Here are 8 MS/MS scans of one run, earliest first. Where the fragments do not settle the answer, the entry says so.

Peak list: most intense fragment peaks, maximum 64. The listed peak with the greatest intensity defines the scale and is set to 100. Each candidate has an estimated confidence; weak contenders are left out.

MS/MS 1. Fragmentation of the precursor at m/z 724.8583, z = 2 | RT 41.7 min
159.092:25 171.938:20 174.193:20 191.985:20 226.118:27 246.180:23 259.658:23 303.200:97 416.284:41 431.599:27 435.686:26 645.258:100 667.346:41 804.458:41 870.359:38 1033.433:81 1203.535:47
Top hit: N(deam)GRDSNPQYLGVK
Assignment confidence: high
Other candidates: -
Formula: C61H97N19O22 | Observed mass: 1447.702 Da
Peak assignments:
246.180: y2
303.200: y3
416.284: y4
804.458: y7
667.346: y12 2+
645.258: b6
870.359: b8
435.686: b8 2+
1033.433: b9
1203.535: b11
226.118: internal-PQ

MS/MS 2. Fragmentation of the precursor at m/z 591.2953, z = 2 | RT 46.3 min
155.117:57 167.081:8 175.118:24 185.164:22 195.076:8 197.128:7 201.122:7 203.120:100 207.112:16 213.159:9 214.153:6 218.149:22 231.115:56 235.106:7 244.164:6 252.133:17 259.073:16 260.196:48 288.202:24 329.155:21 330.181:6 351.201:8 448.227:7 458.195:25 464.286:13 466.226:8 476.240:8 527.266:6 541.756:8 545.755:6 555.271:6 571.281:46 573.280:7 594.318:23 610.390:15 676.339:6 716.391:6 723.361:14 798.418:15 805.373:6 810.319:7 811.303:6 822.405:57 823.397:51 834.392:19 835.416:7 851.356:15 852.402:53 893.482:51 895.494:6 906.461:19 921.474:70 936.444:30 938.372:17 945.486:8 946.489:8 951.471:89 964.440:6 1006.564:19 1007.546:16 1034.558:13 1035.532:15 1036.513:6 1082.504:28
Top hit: VMVEEGPSIAK and a sodium ion in place of a proton (+21.982 Da), position not fixed by the fragments
Assignment confidence: high
Other candidates: -
Source protein: L-aspartate oxidase (NSPZN2_10474, A0ABM8QGR8) | Location: 162-172 | Observed mass: 1180.576 Da
Peak assignments:
218.149: y2
723.361: y7
852.402: y8
951.471: y9
476.240: y9 2+
1082.504: y10
541.756: y10 2+
231.115: b2
330.181: b3
851.356: b8
964.440: b9
201.122: y2-NH3
834.392: y8-H2O
203.120: a2
936.444: a9

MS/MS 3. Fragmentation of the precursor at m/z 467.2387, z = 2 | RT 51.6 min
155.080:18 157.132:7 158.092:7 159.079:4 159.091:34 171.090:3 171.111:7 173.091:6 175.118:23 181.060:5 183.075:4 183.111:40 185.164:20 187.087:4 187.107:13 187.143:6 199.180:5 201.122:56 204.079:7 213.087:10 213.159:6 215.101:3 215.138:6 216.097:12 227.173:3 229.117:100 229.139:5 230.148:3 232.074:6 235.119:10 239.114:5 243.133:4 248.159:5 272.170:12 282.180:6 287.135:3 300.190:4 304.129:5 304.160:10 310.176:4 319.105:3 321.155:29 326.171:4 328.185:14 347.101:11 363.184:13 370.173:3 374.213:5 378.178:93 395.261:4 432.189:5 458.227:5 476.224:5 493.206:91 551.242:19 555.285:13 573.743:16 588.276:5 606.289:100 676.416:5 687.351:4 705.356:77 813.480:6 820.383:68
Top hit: LDVLDGC(pam)K
Assignment confidence: moderate
Other candidates: -
Observed mass: 932.463 Da
Peak assignments:
321.155: y2
378.178: y3
493.206: y4
606.289: y5
705.356: y6
820.383: y7
229.117: b2
328.185: b3
304.129: y2-NH3
588.276: y5-H2O
687.351: y6-H2O
310.176: b3-H2O
201.122: a2
300.190: a3
458.227: parent-H2O 2+
185.164: internal-VL-CO
187.107: internal-DV-CO
204.079: internal-GC(pam)-CO
213.159: internal-VL
215.101: internal-DV
232.074: internal-GC(pam)
347.101: internal-DGC(pam)

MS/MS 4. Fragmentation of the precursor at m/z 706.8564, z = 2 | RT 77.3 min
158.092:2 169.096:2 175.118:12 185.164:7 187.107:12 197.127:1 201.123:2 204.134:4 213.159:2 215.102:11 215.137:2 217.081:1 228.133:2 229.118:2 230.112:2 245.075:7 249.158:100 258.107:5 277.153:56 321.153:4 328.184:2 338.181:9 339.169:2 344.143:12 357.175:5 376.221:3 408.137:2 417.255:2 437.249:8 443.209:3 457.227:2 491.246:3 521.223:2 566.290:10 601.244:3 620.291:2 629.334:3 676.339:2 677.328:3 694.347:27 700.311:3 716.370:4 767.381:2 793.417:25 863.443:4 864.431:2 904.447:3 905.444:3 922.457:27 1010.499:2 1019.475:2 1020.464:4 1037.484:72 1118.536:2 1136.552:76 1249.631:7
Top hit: no confident match
Observed mass: 1411.698 Da

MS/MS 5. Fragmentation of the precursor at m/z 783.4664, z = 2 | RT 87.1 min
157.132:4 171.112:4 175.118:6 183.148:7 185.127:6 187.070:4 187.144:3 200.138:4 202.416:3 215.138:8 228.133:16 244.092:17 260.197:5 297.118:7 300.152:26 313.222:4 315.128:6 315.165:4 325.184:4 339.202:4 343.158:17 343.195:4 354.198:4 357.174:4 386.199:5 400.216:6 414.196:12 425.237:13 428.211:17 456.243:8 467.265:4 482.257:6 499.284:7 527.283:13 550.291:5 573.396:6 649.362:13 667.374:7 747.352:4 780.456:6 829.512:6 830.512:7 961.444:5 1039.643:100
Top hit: LADAGVPLGAQTVLLK
Assignment confidence: high
Other candidates: -
Formula: C71H124N18O21 | Observed mass: 1564.918 Da | Termini: one end was not made by the enzyme
Peak assignments:
260.197: y2
573.396: y5
829.512: y8
1039.643: y10
185.127: b2
300.152: b3
428.211: b5
527.283: b6
157.132: a2
400.216: a5
499.284: a6
171.112: internal-LG
187.070: internal-AD
228.133: internal-AGV
244.092: internal-DAG
315.128: internal-ADAG
325.184: internal-AGVP
339.202: internal-PLGA
343.158: internal-DAGV

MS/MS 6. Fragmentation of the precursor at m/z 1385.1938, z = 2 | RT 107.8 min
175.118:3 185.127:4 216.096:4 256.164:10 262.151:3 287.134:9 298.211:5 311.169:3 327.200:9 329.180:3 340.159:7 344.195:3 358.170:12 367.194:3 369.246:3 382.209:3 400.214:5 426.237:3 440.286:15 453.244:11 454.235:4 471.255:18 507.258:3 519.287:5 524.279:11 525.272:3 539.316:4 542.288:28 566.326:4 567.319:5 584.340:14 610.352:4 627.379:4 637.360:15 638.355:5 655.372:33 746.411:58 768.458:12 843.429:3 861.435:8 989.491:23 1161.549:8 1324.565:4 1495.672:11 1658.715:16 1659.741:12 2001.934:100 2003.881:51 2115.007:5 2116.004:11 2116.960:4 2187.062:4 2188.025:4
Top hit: LAISQAAIPFVYGNYGDQN(deam)GVASGLSR
Assignment confidence: very high
Other candidates: -
Formula: C123H189N33O40 | Observed mass: 2768.373 Da
Peak assignments:
175.118: y1
262.151: y2
519.287: y5
746.411: y8
861.435: y9
989.491: y10
1161.549: y12
1495.672: y15
1658.715: y16
2001.934: y19
2115.007: y20
185.127: b2
298.211: b3
584.340: b6
655.372: b7
768.458: b8
843.429: y9-H2O
566.326: b6-H2O
567.319: b6-NH3
637.360: b7-H2O
638.355: b7-NH3
627.379: a7
216.096: internal-SQ
256.164: internal-AAI
287.134: internal-SQA
311.169: internal-ISQ-H2O
329.180: internal-ISQ
344.195: internal-PFV
358.170: internal-SQAA
507.258: internal-PFVY
2116.004: y20 isotope

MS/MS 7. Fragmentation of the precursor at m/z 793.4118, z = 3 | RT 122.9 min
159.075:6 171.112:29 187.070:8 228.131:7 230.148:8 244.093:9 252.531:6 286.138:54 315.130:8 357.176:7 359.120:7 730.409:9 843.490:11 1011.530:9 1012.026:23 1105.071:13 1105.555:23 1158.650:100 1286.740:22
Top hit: no reliable match
Observed mass: 2377.214 Da

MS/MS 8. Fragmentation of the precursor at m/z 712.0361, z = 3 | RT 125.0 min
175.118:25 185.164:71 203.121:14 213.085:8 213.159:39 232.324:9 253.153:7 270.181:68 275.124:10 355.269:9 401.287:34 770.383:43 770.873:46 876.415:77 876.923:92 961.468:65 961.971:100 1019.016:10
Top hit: VIGLPDWYIEQGPQDLLR with a sodium ion in place of a proton (+21.982 Da); the site is not settled
Assignment confidence: very low
Other candidates: VLGLPDWYIEQGPQDLLR and a sodium ion in place of a proton (+21.982 Da), position not fixed by the fragments - very low
The sequence fits with Ile and with Leu.
Observed mass: 2133.086 Da
Peak assignments for the first candidate:
175.118: y1
401.287: y3
770.383: y12 2+
876.415: y14 2+
961.468: y16 2+
213.159: b2
270.181: b3
185.164: a2
213.085: internal-PD
876.923: y14 2+ isotope
961.971: y16 2+ isotope

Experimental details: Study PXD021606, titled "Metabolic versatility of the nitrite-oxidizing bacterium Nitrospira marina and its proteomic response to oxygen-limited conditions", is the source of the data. This one is from Nitrospira marina Nb-295. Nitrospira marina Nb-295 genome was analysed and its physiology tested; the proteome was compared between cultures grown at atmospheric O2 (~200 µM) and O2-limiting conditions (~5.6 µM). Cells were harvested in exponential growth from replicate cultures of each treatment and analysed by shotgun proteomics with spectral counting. The digestion used trypsin. The instrument was Q Exactive.